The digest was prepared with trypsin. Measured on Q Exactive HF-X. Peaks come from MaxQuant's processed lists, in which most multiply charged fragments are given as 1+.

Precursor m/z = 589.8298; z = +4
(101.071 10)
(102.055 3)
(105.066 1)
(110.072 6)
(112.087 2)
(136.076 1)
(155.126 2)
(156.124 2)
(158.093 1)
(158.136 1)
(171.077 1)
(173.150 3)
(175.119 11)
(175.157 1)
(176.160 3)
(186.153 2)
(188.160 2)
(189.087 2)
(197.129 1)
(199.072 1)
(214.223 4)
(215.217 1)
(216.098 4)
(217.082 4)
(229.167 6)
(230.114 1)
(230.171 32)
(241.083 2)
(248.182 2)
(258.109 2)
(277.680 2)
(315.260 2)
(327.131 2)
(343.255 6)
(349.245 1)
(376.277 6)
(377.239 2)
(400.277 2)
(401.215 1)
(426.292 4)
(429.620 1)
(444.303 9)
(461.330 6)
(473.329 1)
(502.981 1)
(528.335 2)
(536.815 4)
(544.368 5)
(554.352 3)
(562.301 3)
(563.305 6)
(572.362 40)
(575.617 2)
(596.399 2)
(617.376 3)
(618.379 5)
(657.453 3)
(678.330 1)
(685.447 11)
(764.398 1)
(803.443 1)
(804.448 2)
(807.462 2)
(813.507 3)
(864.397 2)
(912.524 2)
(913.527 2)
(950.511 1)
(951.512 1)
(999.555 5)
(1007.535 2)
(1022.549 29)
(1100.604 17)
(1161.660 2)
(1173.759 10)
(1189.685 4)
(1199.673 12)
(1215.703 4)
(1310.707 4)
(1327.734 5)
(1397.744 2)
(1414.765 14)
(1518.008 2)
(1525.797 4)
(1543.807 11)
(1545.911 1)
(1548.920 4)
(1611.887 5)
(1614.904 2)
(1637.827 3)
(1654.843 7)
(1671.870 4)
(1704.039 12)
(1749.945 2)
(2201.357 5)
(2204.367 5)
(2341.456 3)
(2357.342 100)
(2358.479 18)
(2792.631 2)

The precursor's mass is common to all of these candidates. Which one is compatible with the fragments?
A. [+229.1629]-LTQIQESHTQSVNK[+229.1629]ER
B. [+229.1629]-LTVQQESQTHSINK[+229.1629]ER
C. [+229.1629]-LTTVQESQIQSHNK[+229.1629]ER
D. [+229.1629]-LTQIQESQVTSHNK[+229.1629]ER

[+229.1629]-LTQIQESQVTSHNK[+229.1629]ER (D). Matched b and y ions stand at 11 for A, 4 for B, 6 for C and 15 for D.

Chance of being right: 99%
Peak annotations: 175.12 is y1+; 912.52 is y5+; 999.56 is y6+; 1100.60 is y7+; 1199.67 is y8+; 1327.73 is y9+; 1414.77 is y10+; 1543.81 is y11+; 1671.87 is y12+; 1007.54 is y15++; 343.26 is b1+; 444.30 is b2+; 572.36 is b3+; 685.45 is b4+; 813.51 is b5+; 158.09 is y1-NH3+; 1310.71 is y9-NH3+; 1397.74 is y10-NH3+; 1525.80 is y11-H2O+; 1654.84 is y12-NH3+; 426.29 is b2-H2O+; 554.35 is b3-H2O+; 315.26 is a1+; 544.37 is a3+; 657.45 is a4+; 101.07 is Q immonium; 102.06 is E immonium; 110.07 is H immonium; 112.09 is R-NH3 immonium; 230.17 is intact tag